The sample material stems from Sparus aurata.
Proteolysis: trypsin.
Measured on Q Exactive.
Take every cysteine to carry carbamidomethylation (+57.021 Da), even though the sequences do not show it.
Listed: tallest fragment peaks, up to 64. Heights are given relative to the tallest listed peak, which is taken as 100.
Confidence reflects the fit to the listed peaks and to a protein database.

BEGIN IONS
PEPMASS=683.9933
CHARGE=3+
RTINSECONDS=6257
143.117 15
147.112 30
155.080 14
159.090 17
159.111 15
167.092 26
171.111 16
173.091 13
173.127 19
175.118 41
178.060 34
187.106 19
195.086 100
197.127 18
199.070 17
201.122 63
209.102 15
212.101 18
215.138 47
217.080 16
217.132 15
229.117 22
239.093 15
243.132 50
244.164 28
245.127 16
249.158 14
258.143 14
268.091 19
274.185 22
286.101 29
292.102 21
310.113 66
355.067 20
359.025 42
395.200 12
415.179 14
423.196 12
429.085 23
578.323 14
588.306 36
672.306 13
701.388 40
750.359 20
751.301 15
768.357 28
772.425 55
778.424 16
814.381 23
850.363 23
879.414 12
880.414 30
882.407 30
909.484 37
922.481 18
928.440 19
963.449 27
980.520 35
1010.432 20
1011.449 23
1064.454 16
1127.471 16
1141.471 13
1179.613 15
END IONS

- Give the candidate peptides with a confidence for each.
  GHDIEGMMAQAHAIGQEVR
Posterior probability: 0.99
Alternatives: n/a

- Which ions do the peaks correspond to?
  a2+	167.09
y1+	175.12
b2+	195.09
b4++	212.10
y2+	274.19
b3-H2O+	292.10
b3+	310.11
a4+	395.20
int. DIEG	415.18
b4+	423.20
y5+	588.31
y6+	701.39
y7+	772.43
y15++	814.38
y8+	909.48
y17++	928.44
y9+	980.52
b11+	1141.47
y11+	1179.61

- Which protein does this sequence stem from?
  Keratin, type 1, gene c5 (krt1-c5, A0A671YCE0), residues 113 to 131.

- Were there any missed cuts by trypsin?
  Zero.

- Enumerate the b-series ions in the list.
  b2, b3, b4 and b11.